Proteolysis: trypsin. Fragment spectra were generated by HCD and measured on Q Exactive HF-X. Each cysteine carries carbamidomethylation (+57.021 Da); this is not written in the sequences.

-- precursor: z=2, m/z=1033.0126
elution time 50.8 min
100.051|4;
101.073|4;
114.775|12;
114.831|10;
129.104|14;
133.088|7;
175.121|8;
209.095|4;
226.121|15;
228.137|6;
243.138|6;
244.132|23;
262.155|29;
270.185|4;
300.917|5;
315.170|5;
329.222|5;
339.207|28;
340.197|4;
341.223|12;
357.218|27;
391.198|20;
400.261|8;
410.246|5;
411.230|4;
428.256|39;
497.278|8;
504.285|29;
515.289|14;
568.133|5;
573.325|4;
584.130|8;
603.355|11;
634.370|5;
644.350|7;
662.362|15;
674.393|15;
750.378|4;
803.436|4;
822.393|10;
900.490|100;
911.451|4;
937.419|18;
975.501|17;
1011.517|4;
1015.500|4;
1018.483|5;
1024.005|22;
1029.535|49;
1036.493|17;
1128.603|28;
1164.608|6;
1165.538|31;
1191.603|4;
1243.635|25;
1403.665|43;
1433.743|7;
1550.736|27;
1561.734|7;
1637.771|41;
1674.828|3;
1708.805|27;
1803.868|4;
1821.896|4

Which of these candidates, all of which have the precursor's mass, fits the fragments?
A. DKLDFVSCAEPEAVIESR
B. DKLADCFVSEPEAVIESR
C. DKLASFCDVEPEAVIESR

Choose C, DKLASFCDVEPEAVIESR.

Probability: 0.99
Fragment ions: 900.490 is y8, 1029.535 is y9, 1403.665 is y12, 1637.771 is y14, 428.256 is b4, 1165.538 is b10, 504.285 is y4, 262.155 is y2, 339.207 is b3-H2O, 1128.603 is y10, 1550.736 is y13, 1708.805 is y15, 357.218 is b3, 1243.635 is y11, 244.132 is b2, 1024.005 is prec-H2O²⁺, 391.198 is y3, 937.419 is b8, 1036.493 is b9, 975.501 is y17²⁺, 674.393 is y6, 226.121 is b2-H2O, 662.362 is b6, 515.289 is b5, 603.355 is y5, 822.393 is b7, 175.121 is y1, 400.261 is a4, 497.278 is b5-H2O, 644.350 is b6-H2O, 1561.734 is b14, 243.138 is int(IE), 410.246 is b4-H2O, 329.222 is a3, 1018.483 is b9-H2O, 411.230 is b4-NH3, 803.436 is y7, 1821.896 is y16, 1011.517 is y9-H2O, 911.451 is y16²⁺, 1803.868 is b16, 1674.828 is b15